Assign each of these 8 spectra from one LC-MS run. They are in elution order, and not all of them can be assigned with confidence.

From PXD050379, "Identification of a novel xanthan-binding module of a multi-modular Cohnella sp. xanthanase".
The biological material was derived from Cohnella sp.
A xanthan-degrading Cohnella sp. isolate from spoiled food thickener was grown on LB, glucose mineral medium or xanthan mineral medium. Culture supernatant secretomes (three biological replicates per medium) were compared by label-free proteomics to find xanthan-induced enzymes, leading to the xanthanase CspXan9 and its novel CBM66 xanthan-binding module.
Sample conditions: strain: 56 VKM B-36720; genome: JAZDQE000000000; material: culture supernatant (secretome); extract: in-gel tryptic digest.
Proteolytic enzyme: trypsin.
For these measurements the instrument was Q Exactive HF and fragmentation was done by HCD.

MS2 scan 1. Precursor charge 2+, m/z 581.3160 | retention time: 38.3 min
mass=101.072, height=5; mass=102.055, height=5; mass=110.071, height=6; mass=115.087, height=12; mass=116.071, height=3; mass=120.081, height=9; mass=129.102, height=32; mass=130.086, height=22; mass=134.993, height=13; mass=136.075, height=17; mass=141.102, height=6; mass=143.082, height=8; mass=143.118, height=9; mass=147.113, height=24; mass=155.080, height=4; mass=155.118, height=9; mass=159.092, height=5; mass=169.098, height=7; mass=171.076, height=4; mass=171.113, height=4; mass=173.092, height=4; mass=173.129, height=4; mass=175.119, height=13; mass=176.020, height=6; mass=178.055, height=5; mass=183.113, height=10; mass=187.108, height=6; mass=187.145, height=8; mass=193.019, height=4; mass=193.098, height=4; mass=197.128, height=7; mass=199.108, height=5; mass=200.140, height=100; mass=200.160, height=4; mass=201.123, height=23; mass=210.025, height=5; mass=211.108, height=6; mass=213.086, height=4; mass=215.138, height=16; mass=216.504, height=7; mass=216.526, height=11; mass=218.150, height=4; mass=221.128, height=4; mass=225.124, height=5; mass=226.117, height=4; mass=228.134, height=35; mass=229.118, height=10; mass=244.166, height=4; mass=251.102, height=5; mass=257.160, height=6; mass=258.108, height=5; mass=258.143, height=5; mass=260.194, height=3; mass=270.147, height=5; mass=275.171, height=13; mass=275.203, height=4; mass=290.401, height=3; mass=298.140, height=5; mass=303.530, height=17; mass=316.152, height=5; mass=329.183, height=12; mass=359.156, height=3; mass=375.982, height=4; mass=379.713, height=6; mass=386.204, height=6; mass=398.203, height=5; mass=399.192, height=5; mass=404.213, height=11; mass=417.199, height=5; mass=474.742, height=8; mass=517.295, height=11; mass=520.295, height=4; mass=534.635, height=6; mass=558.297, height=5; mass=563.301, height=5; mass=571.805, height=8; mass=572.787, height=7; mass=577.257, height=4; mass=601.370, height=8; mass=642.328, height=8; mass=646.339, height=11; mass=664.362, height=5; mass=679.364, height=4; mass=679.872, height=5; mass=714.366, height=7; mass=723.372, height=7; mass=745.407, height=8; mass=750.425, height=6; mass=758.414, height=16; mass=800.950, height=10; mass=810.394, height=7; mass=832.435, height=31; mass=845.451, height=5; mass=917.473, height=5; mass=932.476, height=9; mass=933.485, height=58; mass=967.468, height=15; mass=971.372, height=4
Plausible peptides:
  NLTSVEIEQK as its M+1 isotope, very high, 99%
Explained peaks:
101.072  imm. Q
102.055  imm. E
129.102  y1-H2O
130.086  y1-NH3
147.113  y1
200.140  a2
211.108  b2-NH3
228.134  b2
257.160  y2-H2O
258.143  y2-NH3
275.171  y2
298.140  internal SVE-H2O
316.152  internal SVE
329.183  b3
386.204  y3-H2O
398.203  b4-H2O
399.192  b4-NH3
404.213  y3
417.199  internal TSVE
517.295  y4
571.805  precursor-H2O++
646.339  y5
745.407  y6
832.435  y7
933.485  y8

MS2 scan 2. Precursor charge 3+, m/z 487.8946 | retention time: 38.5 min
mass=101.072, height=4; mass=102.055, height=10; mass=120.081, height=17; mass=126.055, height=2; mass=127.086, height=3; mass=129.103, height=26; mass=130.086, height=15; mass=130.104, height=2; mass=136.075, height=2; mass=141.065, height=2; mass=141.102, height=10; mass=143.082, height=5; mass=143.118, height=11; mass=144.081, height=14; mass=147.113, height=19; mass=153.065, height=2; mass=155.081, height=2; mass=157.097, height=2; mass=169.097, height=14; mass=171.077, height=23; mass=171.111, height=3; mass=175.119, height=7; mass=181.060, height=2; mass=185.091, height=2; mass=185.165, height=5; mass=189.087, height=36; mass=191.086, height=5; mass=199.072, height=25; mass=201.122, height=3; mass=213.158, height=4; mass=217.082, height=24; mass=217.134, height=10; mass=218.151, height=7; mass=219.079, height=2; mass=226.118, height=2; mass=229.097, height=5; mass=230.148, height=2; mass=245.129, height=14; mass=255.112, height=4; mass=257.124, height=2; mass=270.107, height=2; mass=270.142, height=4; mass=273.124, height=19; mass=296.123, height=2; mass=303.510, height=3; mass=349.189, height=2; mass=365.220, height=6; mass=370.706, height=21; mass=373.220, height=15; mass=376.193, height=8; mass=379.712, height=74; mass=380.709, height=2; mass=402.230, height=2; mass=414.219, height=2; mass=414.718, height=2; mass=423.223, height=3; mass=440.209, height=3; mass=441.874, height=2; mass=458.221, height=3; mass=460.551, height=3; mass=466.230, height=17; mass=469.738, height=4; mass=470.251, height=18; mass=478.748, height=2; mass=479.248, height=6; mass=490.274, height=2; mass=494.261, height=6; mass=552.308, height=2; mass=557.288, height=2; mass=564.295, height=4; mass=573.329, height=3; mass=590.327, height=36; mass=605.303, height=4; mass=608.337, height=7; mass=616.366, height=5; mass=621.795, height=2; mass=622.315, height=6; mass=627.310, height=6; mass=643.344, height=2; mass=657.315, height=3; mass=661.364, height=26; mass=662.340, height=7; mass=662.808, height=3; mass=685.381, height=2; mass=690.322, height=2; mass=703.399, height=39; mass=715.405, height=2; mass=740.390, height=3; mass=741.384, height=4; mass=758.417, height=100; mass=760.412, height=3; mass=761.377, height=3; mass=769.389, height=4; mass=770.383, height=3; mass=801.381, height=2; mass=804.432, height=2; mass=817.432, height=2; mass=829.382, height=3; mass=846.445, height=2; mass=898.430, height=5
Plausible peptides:
  M(ox)ADTKEFQEFAK as its M+1 isotope, very high, 99%
Explained peaks:
101.072  imm. Q
102.055  imm. E
120.081  imm. F
129.103  y1-H2O
130.086  y1-NH3
130.104  y1-H2O isotope
147.113  y1
155.081  b2-CH4SO
191.086  a2
201.122  y2-NH3
218.151  y2
219.079  b2
270.107  b3-CH4SO
273.124  b5-H2O++
365.220  y3
376.193  y6-H2O++
466.230  precursor-CH4SO+++
494.261  y4
564.295  y9++
605.303  y5-NH3
621.795  y10++
622.315  y5
657.315  y11++
769.389  y6
898.430  y7

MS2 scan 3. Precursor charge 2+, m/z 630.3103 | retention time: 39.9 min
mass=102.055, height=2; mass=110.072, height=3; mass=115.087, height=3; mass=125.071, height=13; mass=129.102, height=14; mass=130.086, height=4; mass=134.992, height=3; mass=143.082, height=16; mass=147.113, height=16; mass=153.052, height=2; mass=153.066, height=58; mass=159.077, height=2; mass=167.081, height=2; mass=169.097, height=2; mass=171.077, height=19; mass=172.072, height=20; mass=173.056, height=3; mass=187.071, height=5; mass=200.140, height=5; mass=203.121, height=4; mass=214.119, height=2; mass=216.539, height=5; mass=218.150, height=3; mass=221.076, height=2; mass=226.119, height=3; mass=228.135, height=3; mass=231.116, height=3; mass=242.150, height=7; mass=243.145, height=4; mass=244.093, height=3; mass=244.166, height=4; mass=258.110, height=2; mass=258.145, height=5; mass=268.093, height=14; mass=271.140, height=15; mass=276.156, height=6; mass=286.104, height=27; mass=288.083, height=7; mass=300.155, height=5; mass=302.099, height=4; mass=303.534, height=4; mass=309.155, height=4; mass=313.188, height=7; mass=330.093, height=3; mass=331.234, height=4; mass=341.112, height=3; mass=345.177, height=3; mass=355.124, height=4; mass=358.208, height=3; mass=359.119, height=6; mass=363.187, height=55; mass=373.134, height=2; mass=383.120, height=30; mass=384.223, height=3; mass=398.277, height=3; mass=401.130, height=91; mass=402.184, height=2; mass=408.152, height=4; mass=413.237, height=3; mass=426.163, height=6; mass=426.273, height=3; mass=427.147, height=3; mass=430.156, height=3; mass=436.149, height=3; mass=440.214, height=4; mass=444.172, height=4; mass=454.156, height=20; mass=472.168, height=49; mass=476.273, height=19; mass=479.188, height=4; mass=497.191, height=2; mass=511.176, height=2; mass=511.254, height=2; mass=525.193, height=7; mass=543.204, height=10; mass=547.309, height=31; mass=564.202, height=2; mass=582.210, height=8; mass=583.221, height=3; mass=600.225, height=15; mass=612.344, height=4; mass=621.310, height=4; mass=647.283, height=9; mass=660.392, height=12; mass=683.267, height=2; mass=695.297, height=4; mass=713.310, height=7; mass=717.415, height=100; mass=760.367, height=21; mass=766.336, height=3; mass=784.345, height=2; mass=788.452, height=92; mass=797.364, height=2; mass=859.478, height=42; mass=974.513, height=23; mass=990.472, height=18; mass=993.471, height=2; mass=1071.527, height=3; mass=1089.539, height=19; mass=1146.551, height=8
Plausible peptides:
  (ac)-AGDDAAGLAISEK, moderate, 65%
  something unlisted, very low, 35%
Explained peaks:
102.055  imm. E
129.102  y1-H2O
130.086  y1-NH3
143.082  a2
147.113  y1
153.066  b2-H2O
159.077  internal DA-CO
171.077  b2
173.056  internal GD
187.071  internal DA
242.150  internal AGL
258.110  a3
258.145  y2-H2O
268.093  b3-H2O
276.156  y2
286.104  b3
288.083  internal GDD
302.099  internal DDA
313.188  internal AAGL
345.177  y3-H2O
359.119  internal GDDA
363.187  y3
373.134  a4
383.120  b4-H2O
401.130  b4
444.172  a5
454.156  b5-H2O
472.168  b5
476.273  y4
525.193  b6-H2O
543.204  b6
547.309  y5
582.210  b7-H2O
600.225  b7
621.310  precursor-H2O++
660.392  y6
695.297  b8-H2O
713.310  b8
717.415  y7
766.336  b9-H2O
784.345  b9
788.452  y8
974.513  y10
1071.527  y11-H2O
1089.539  y11

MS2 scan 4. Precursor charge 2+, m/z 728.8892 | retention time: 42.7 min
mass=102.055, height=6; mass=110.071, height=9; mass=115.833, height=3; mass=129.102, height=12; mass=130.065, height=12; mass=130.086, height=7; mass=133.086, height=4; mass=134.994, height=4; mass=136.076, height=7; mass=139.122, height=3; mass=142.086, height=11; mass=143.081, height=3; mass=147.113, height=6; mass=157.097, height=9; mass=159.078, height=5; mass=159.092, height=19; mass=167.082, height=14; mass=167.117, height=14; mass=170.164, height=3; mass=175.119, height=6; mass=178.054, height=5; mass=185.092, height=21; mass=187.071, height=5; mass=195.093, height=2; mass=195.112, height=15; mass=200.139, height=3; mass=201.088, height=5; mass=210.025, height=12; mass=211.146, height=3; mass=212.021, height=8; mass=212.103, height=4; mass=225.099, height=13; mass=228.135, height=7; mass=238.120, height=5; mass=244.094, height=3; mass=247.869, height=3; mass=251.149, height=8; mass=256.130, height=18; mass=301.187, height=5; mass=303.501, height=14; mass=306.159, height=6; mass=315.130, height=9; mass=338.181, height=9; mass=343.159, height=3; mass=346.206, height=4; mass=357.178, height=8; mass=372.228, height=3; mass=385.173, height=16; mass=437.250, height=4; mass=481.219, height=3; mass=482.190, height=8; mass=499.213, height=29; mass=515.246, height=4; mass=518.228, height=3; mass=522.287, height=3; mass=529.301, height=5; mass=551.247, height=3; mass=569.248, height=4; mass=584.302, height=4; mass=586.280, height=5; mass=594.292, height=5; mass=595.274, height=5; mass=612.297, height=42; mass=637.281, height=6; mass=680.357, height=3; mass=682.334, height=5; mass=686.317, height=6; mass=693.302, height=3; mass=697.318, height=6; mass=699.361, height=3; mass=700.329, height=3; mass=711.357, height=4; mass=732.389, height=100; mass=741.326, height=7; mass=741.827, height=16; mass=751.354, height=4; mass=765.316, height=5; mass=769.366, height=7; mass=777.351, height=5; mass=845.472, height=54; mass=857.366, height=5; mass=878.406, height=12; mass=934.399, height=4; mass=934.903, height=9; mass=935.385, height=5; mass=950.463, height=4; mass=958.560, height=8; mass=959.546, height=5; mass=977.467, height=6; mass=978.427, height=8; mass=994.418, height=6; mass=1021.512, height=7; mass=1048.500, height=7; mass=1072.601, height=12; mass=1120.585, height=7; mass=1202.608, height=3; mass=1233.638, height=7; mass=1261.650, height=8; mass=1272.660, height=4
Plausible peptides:
  (ac)-AAAENIIPSTTGAAK, moderate, 75%
  something unlisted, very low, 25%
Explained peaks:
102.055  imm. E
129.102  y1-H2O
130.086  y1-NH3
143.081  internal AA
147.113  y1
157.097  a2
159.078  internal TG
167.082  b2-H2O
185.092  b2
200.139  y2-H2O
201.088  internal AE
211.146  internal IP
228.135  a3
238.120  b3-H2O
244.094  internal EN
256.130  b3
315.130  internal AEN
346.206  y4
357.178  a4
385.173  b4
482.190  b5-NH3
499.213  b5
515.246  internal PSTTGA
584.302  a6
594.292  b6-H2O
595.274  b6-NH3
612.297  b6
732.389  y8
845.472  y9
958.560  y10
1072.601  y11

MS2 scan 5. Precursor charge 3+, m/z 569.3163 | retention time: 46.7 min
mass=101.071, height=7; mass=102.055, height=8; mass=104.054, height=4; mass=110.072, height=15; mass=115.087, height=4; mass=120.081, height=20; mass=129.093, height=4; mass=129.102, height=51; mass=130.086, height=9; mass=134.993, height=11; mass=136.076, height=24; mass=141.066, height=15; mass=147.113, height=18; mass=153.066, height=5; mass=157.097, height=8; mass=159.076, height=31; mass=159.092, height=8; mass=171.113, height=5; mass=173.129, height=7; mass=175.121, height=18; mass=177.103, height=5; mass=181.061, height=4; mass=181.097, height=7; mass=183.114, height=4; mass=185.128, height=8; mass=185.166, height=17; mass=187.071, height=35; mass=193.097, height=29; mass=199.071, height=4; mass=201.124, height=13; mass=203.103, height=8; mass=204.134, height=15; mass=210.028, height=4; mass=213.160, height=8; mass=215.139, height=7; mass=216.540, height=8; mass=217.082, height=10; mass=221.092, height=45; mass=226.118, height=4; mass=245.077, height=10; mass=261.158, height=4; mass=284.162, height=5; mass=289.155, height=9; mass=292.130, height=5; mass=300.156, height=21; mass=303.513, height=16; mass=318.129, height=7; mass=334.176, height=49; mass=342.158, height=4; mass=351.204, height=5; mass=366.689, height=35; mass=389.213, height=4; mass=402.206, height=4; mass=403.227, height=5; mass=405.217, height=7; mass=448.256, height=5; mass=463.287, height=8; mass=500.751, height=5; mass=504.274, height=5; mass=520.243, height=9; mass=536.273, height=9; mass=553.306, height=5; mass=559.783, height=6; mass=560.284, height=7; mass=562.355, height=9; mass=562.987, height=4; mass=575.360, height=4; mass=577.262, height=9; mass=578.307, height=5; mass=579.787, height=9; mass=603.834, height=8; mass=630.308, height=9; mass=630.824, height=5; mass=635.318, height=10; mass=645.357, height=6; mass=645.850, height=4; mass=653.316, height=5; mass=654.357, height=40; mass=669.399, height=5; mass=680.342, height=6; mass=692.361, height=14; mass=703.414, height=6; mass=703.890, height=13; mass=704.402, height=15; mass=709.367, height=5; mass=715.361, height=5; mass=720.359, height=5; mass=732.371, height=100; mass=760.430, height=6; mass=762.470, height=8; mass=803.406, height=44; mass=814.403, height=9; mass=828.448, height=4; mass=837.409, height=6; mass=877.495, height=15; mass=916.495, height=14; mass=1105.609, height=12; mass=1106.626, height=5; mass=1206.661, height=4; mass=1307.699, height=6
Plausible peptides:
  GQ(deam)LVTTDIDTVVSTKK, high, 90%
Explained peaks:
129.102  y1-H2O
130.086  y1-NH3
147.113  y1
159.076  a2
187.071  b2
300.156  b3
318.129  internal TTD
463.287  y4
553.306  y10++
562.355  y5
603.834  y11++
645.357  y12-H2O++
645.850  y12-NH3++
654.357  y12++
703.890  y13++
760.430  y14++
762.470  y7
877.495  y8
1105.609  y10
1206.661  y11
1307.699  y12

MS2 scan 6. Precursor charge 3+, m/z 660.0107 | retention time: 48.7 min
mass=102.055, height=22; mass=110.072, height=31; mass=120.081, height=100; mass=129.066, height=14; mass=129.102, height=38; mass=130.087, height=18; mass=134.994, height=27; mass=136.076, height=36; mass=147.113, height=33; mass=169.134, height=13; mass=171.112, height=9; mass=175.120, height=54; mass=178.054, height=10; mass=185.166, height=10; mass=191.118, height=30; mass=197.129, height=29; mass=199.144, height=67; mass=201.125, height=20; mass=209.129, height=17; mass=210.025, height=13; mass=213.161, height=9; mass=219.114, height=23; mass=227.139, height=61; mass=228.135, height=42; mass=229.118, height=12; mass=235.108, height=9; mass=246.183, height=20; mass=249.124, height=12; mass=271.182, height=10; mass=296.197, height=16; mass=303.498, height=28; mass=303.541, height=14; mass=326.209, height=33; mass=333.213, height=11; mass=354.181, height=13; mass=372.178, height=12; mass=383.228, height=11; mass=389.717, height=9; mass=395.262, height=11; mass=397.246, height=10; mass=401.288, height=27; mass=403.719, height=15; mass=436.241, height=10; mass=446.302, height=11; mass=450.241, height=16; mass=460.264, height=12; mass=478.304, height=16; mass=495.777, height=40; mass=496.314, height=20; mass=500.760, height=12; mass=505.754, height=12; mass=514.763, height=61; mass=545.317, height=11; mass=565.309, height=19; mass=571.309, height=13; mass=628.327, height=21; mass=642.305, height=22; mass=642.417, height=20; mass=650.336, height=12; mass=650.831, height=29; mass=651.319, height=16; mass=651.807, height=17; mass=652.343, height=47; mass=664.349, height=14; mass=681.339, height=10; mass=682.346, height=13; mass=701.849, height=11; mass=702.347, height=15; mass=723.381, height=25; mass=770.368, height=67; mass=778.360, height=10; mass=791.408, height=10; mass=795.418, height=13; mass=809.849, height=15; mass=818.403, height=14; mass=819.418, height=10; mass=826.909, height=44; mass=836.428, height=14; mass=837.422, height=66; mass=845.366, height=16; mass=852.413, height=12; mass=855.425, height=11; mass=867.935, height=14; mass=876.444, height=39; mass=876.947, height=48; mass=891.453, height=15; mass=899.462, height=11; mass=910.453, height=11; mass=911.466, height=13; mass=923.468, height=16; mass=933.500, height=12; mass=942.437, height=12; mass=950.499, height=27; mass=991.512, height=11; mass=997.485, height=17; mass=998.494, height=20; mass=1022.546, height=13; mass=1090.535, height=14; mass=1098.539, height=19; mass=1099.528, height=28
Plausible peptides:
  (ac)-ALVLHADHELNASTFAAR, moderate, 75%
  something unlisted, very low, 25%
Explained peaks:
102.055  imm. E
110.072  imm. H
120.081  imm. F
175.120  y1
185.166  internal LV-CO
191.118  internal FA-CO
199.144  a2
209.129  b2-H2O
213.161  internal LV
219.114  internal FA
227.139  b2
228.135  internal LN
249.124  internal TF
326.209  b3
450.241  b8++
505.754  b9-H2O++
514.763  b9++
565.309  y5
571.309  b10++
628.327  b11++
652.343  y6
701.849  y13++
702.347  y13++ isotope
723.381  y7
770.368  y14++
818.403  y15-NH3++
819.418  y8-H2O
826.909  y15++
837.422  y8
867.935  y16-NH3++
876.444  y16++
876.947  y16++ isotope
899.462  b8
950.499  y9

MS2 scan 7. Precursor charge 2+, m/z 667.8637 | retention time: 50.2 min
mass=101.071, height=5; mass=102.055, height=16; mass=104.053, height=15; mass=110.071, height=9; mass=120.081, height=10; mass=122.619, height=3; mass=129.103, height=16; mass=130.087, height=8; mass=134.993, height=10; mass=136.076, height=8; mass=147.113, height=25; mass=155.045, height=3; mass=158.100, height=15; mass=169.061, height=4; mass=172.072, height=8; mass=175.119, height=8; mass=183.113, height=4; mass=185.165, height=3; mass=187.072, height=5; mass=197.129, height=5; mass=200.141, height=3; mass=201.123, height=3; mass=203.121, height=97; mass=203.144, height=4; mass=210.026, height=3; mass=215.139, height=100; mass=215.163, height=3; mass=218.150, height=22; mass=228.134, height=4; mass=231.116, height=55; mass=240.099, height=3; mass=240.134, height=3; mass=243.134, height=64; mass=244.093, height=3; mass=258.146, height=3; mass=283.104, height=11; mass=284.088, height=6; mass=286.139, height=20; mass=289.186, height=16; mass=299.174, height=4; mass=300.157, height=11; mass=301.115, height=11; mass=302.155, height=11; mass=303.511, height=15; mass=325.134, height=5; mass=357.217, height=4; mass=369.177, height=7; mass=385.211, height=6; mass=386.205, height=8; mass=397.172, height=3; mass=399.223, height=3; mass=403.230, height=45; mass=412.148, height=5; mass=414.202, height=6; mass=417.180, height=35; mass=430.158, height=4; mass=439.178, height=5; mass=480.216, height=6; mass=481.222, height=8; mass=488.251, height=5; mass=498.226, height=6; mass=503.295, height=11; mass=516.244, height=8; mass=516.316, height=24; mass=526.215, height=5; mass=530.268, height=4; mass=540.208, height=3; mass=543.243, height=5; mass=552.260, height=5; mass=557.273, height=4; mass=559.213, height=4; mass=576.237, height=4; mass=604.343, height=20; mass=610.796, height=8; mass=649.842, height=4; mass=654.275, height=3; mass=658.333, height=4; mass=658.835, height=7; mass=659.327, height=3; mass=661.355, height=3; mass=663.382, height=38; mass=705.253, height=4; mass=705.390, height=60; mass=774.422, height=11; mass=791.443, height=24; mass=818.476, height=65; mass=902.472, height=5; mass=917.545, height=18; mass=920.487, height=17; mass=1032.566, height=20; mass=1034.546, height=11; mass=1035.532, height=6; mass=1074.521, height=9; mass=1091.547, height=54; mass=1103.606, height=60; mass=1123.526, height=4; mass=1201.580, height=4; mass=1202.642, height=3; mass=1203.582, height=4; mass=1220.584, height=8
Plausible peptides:
  MVADVLTTVGATR as its M+1 isotope, very high, 99%
Explained peaks:
104.053  imm. M
175.119  y1
203.121  a2
228.134  internal VGA
231.116  b2
240.134  internal TVG-H2O
258.146  internal TVG
286.139  internal VAD
302.155  b3
385.211  internal VADV
399.223  internal ADVL
417.180  b4
488.251  a5
503.295  y5
516.244  b5
604.343  y6
705.390  y7
818.476  y8
917.545  y9
1032.566  y10
1103.606  y11

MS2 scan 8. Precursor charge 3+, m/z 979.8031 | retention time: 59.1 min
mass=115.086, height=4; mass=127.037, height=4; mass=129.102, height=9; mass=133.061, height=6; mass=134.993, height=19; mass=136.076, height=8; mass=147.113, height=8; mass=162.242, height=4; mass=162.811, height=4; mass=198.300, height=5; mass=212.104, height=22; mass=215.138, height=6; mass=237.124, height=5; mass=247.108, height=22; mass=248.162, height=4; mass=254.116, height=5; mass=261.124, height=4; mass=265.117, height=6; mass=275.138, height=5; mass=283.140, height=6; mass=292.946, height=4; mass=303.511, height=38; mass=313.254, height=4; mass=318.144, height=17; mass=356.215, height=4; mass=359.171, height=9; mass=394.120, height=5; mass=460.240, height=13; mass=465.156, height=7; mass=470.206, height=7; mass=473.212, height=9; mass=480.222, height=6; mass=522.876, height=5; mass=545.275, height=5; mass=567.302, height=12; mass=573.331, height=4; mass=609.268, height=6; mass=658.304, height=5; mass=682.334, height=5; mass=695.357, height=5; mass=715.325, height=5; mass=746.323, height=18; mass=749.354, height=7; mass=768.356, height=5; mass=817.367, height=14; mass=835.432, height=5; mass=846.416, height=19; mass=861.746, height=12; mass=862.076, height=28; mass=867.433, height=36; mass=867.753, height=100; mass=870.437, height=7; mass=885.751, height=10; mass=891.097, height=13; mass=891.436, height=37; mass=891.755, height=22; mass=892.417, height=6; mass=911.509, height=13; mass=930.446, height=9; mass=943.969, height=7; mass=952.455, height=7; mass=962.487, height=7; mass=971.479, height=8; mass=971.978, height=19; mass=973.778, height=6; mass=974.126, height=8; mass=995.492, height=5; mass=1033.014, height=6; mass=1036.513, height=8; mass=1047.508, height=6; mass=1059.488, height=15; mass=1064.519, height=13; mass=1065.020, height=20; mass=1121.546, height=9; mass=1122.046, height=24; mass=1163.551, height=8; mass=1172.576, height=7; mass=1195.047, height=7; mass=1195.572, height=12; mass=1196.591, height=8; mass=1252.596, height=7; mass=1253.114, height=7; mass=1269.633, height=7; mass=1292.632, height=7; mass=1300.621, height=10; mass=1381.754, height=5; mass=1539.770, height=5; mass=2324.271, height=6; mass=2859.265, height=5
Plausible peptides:
  YTAPNFN(deam)GQGSEAAIELLELAHEGM(ox)TR as its M+1 isotope, moderate, 65%
  YTAPNFNGQGSEAAIELLELAHEGM(ox)TR as its M+2 isotope, very low, 20%
  something unlisted, very low, 15%
Either deamidation, or the instrument picked a heavier isotope.
Explained peaks, assuming the first:
136.076  imm. Y
212.104  y3++
237.124  a2
247.108  b2-H2O
265.117  b2
283.140  internal APN
318.144  b3-H2O
356.215  internal IEL
359.171  internal PNF
480.222  y4
609.268  y5
746.323  y6
817.367  y7
835.432  y15++
891.436  y16-NH3++
930.446  y8
971.978  y18++
973.778  precursor-NH3+++
995.492  y9-CH4SO
1059.488  y9
1064.519  y20++
1065.020  y20++ isotope
1122.046  y21++
1172.576  y10
1195.572  y22++
1252.596  y23++